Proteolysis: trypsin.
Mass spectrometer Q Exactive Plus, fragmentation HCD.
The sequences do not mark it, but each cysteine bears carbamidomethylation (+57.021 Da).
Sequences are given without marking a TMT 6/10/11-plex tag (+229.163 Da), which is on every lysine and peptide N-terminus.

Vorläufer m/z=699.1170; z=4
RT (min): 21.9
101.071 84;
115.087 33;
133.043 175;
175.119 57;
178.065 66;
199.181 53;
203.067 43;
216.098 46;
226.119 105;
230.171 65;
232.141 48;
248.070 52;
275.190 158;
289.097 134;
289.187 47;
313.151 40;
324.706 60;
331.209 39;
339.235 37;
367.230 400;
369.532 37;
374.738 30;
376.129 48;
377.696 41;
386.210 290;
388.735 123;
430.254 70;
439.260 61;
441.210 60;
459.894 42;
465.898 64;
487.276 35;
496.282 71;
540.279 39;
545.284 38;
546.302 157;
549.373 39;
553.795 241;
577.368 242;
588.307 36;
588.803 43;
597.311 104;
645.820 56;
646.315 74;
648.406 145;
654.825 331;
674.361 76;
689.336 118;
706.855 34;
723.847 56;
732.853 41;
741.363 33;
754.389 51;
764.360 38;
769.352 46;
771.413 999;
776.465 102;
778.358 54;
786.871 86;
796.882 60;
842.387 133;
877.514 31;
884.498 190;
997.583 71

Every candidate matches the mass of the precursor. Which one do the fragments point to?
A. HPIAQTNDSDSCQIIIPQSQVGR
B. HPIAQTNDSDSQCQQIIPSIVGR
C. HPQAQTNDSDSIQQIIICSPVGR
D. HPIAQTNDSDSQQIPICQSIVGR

A, namely HPIAQTNDSDSCQIIIPQSQVGR.

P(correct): 90%
Fragment annotation:
  101.07 imm Q
  133.04 imm C(cam)
  175.12 y1
  203.07 internal DS
  216.10 internal TN
  226.12 internal PQ
  230.17 tag ion
  232.14 y2
  248.07 internal SC
  289.10 internal CQ
  289.19 b3^2
  313.15 internal PQS
  324.71 b4^2
  331.21 y3
  339.24 a1
  367.23 b1
  376.13 internal SCQ
  377.70 y7-NH3^2
  386.21 y7^2
  388.74 b5^2
  430.25 b6-H2O^2
  439.26 b6^2
  441.21 internal PQSQ
  487.28 b7-H2O^2
  496.28 b7^2
  540.28 internal PQSQV
  545.28 b8-NH3^2
  546.30 y5
  549.37 a3
  553.80 b8^2
  577.37 b3
  588.31 b9-H2O^2
  588.80 b9-NH3^2
  597.31 b9^2
  645.82 b10-H2O^2
  646.32 b10-NH3^2
  648.41 b4
  654.83 b10^2
  674.36 y6
  689.34 b11-H2O^2
  754.39 y7-NH3
  769.35 b12-H2O^2
  771.41 y7
  776.47 b5
  778.36 b12^2
  842.39 b13^2
  877.51 b6
  884.50 y8
  997.58 y9